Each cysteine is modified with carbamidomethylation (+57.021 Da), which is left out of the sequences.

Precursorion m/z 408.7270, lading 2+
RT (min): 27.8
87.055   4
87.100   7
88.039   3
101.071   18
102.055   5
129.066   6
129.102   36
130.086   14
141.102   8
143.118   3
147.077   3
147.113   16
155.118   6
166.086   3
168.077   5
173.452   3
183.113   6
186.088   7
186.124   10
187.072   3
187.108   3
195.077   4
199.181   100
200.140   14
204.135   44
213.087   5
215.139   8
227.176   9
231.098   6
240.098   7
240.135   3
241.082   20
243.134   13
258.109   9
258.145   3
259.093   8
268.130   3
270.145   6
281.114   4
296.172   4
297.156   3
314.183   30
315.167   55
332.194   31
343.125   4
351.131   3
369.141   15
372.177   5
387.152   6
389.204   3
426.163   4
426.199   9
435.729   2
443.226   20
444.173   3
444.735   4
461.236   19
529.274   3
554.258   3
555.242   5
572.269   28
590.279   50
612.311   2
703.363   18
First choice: LIEEQGK, almost certain, 99%
Modified residues: none
Monoisotopic mass: 815.4389 Da
Precursor error: +0.7 ppm
Share of listed intensity explained: 80%
Cleavages seen: 6 of 6
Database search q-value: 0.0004
Order not fixed by the main ion series: none
Fragment ions: 199.181 -> a(2), 315.167 -> y(3)-17, 590.279 -> y(5), 204.135 -> y(2), 129.102 -> y(1)-18, 332.194 -> y(3), 314.183 -> y(3)-18, 572.269 -> y(5)-18, 241.082 -> internal-EE-18, 443.226 -> y(4)-18, 461.236 -> y(4), 101.071 -> immonium Q, 703.363 -> y(6), 147.113 -> y(1), 369.141 -> internal-EEQ-18, 130.086 -> y(1)-17, 243.134 -> internal-IE, 186.124 -> y(2)-18, 227.176 -> b(2), 258.109 -> internal-EQ, 215.139 -> internal-IE-28, 259.093 -> internal-EE, 240.098 -> internal-EQ-18, 186.088 -> internal-QG, 231.098 -> internal-EE-28, 387.152 -> internal-EEQ, 102.055 -> immonium E, 372.177 -> internal-IEE, 187.108 -> y(2)-17, 444.173 -> internal-EEQG

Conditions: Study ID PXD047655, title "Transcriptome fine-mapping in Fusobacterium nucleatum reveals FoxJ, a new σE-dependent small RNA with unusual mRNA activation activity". The biological material was derived from Fusobacterium nucleatum subsp. nucleatum ATCC 23726. Gel band excision with in-gel trypsin digestion, or reduction/alkylation, acetone precipitation, Lys-C/trypsin digestion of total protein; nanoLC-MS/MS on Orbitrap Fusion ETD with EASY-nLC 1000; MaxQuant label-free quantification. Experimental condition: strain: ATCC 23726; material: cells; genome: NZ_CP028109.1. Digestion protease: trypsin. Measured on Orbitrap Fusion (HCD).